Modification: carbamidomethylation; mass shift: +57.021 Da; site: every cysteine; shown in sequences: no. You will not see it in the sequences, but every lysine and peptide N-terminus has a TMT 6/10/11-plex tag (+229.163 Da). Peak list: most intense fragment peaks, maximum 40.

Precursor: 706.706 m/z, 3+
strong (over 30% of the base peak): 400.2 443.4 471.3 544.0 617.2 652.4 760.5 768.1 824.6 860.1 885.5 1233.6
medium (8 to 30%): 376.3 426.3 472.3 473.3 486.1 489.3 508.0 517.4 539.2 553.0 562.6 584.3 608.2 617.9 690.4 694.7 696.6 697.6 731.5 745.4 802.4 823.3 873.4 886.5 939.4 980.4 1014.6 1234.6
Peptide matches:
1) TSLDVSNSAEPGFLAPGAR | highly likely, 90%
Modified residues: only the fixed ones | Share of listed intensity explained: 61% | Backbone bonds with an ion: 8 of 18 | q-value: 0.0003 | Precursor neutral mass: 2117.096 Da | Order taken from the database: T1-V5, S6-S8, P11-G12, P16-R19
Peak labels:
  885.5 y9
  443.4 y9++
  860.1 b15++
  400.2 y4
  824.6 b14++
  471.3 y5
  1233.6 b10
  617.2 b10++
  768.1 b13++
  694.7 b12++
  517.4 b8++
  886.5 y9 isotope
  1234.6 b10 isotope
  745.4 b5
  508.0 y10++
  553.0 b9++
  584.3 y6
  731.5 y7
  1014.6 y10
  472.3 y5 isotope

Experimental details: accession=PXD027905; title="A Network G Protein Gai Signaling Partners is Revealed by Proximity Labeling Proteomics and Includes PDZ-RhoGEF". The sample originates from Homo sapiens. The digestion used trypsin. The instrument in this experiment was Orbitrap Fusion; ions were fragmented by CID. Fragment tolerance: 0.5 m/z.